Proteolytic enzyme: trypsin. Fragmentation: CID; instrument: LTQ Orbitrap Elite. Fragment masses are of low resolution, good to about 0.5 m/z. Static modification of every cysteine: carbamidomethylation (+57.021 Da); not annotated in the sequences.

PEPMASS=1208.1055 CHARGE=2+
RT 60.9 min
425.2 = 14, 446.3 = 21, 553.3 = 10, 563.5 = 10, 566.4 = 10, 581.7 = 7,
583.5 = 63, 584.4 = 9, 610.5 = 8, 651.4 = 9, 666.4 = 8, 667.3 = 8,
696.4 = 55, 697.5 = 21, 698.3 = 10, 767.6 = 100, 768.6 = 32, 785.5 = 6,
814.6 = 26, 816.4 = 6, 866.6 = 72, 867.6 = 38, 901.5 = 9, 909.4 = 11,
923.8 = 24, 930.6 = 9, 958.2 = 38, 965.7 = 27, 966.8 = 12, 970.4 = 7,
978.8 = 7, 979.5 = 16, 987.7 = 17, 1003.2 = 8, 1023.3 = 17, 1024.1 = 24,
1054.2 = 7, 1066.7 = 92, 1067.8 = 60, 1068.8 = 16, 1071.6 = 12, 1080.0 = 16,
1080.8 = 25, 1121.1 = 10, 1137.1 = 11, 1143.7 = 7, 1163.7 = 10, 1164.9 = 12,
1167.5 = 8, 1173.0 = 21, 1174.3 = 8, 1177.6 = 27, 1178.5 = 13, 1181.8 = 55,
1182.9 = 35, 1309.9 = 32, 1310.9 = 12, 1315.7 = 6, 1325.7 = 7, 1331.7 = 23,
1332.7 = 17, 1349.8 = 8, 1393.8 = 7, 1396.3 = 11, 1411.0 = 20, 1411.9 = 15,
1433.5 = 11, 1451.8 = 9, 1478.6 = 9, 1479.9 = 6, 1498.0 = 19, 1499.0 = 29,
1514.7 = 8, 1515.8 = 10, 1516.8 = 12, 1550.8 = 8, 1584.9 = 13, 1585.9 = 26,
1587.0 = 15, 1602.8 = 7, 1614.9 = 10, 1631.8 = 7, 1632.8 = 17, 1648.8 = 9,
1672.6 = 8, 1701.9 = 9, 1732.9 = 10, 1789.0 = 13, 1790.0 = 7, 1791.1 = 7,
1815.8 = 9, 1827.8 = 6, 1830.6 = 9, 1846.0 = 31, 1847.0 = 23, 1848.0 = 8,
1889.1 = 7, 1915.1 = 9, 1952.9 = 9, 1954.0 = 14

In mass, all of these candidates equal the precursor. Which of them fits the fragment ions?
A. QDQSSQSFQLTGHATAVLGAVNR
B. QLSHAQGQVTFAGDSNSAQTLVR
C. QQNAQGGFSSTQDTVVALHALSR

Which one? C, QQNAQGGFSSTQDTVVALHALSR. Matched ions (b and y): 5 for A, 4 for B and 22 for C.

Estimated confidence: 99%
What each peak is:
425.2	b4-NH3
446.3	y4
553.3	b5-NH3
566.4	y5-NH3
583.5	y5
584.4	y5 13C
610.5	b6-NH3
666.4	b7-H2O
696.4	y6
697.5	y6 13C
767.6	y7
768.6	y7 13C
814.6	b8-NH3
866.6	y8
867.6	y8 13C
901.5	b9-NH3
923.8	y18^2
965.7	y9
966.8	y9 13C
978.8	y19-H2O^2
987.7	y19^2 or b10-H2O
1023.3	y20^2
1066.7	y10
1067.8	y10 13C
1163.7	y11-H2O
1181.8	y11
1182.9	y11 13C
1309.9	y12
1310.9	y12 13C
1331.7	b13-H2O
1349.8	b13
1393.8	y13-NH3
1411.0	y13
1411.9	y13 13C
1479.9	y14-H2O
1498.0	y14
1584.9	y15
1631.8	b16-NH3
1648.8	b16
1701.9	b17-H2O
1789.0	y17
1790.0	y17 13C
1846.0	y18
1847.0	y18 13C